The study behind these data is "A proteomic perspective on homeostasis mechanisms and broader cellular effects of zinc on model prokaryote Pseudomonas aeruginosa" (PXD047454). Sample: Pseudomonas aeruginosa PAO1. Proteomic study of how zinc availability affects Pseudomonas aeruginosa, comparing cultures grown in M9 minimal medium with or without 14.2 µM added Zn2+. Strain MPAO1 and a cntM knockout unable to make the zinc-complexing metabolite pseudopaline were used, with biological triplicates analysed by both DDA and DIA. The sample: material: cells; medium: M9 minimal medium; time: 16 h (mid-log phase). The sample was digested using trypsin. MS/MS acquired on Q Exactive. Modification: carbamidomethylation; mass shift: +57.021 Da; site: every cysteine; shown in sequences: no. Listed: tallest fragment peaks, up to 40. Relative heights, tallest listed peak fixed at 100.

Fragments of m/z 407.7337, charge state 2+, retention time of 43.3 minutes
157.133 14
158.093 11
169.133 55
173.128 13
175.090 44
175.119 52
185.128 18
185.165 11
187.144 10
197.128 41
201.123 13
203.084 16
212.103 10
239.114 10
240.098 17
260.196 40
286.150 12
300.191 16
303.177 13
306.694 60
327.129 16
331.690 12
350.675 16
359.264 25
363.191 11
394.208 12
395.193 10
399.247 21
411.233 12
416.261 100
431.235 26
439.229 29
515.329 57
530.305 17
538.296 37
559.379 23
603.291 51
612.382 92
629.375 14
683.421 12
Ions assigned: 158.093 y1-NH3; 169.133 int PV-CO; 175.090 a2; 175.119 y1; 197.128 int PV; 203.084 b2; 286.150 y2-NH3; 303.177 y2; 306.694 y5++; 416.261 y3; 515.329 y4; 612.382 y5; 683.421 y6
Top hit: MAPVIQR
Match probability: 99%
Not ruled out: nothing close
Modifications: none
Calculated monoisotopic mass: 813.4531 Da
Precursor error: -0.3 ppm
Explained intensity: 53%
Bond coverage: 6 of 6
Species: Pseudomonas aeruginosa
Neutral mass: 813.453 Da
Order taken from the database: none